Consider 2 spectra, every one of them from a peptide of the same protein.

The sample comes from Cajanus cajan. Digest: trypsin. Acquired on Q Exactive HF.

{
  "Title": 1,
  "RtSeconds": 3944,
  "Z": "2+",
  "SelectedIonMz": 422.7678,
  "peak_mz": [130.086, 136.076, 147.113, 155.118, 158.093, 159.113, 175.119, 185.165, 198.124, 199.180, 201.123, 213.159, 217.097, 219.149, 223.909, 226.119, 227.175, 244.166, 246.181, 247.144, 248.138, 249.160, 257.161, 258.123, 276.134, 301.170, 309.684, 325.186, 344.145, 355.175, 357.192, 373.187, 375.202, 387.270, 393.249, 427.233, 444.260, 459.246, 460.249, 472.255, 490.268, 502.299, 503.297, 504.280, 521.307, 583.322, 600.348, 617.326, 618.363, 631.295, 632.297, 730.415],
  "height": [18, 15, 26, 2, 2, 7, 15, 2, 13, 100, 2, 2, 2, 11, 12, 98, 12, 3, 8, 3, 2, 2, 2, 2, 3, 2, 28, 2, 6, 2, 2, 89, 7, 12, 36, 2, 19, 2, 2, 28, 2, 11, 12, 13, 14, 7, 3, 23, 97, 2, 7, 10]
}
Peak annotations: 130.09 is y1-NH3; 147.11 is y1; 198.12 is int. PQ-CO; 199.18 is a2; 219.15 is int. FV-CO; 226.12 is int. PQ; 227.18 is b2; 246.18 is y2; 247.14 is int. FV; 248.14 is int. QF-CO; 276.13 is int. QF; 301.17 is y5-NH3(2+); 309.68 is y5(2+); 373.19 is int. PQF; 375.20 is int. QFV; 393.25 is y3; 472.26 is int. PQFV; 503.30 is y4-H2O; 504.28 is y4-NH3; 521.31 is y4; 618.36 is y5
Sequence: LLPQFVK (prob. 98%)

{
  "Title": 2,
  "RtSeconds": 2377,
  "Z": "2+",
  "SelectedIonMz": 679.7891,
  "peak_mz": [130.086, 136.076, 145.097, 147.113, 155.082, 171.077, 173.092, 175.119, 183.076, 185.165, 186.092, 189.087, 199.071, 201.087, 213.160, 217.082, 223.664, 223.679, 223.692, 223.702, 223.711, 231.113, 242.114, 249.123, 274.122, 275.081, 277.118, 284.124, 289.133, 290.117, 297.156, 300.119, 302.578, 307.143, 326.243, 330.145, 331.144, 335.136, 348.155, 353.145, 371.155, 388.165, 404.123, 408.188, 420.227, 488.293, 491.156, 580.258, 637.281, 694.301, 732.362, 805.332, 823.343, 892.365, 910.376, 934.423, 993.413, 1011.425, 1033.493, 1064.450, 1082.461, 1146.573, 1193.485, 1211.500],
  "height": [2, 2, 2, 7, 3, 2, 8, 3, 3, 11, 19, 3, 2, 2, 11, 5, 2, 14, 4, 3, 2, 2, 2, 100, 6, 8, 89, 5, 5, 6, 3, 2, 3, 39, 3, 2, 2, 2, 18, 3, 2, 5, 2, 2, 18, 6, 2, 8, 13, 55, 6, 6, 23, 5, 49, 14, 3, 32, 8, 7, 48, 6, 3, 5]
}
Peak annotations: 130.09 is y1-NH3; 145.10 is int. AT-CO; 147.11 is y1; 155.08 is int. AT-H2O; 171.08 is int. TS-H2O; 173.09 is int. AT; 183.08 is int. EA-H2O; 189.09 is int. TS; 199.07 is int. SE-H2O; 201.09 is int. EA; 217.08 is int. SE; 249.12 is a2; 274.12 is int. C[+57.0215]L; 275.08 is int. GGC[+57.0215]; 277.12 is b2; 289.13 is y2-H2O; 290.12 is y2-NH3; 307.14 is y2; 330.15 is b3-H2O; 331.14 is int. GC[+57.0215]L; 348.16 is b3; 388.17 is int. GGC[+57.0215]L; 404.12 is int. EGGC[+57.0215]; 420.23 is y3; 580.26 is y4; 637.28 is y5; 694.30 is y6; 805.33 is y7-H2O; 823.34 is y7; 892.37 is y8-H2O; 910.38 is y8; 993.41 is y9-H2O; 1011.43 is y9; 1064.45 is y10-H2O; 1082.46 is y10; 1193.49 is y11-H2O; 1211.50 is y11
Sequence: FEATSEGGC[+57.0215]LC[+57.0215]K (prob. 99%)

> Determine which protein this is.
Bet v I/Major latex protein domain-containing protein (KK1_004433, A0A151STQ2).

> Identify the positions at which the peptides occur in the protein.
LLPQFVK (34-40), FEATSEGGCLCK (105-116).

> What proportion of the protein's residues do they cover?
12%, that is 19 of 160 residues.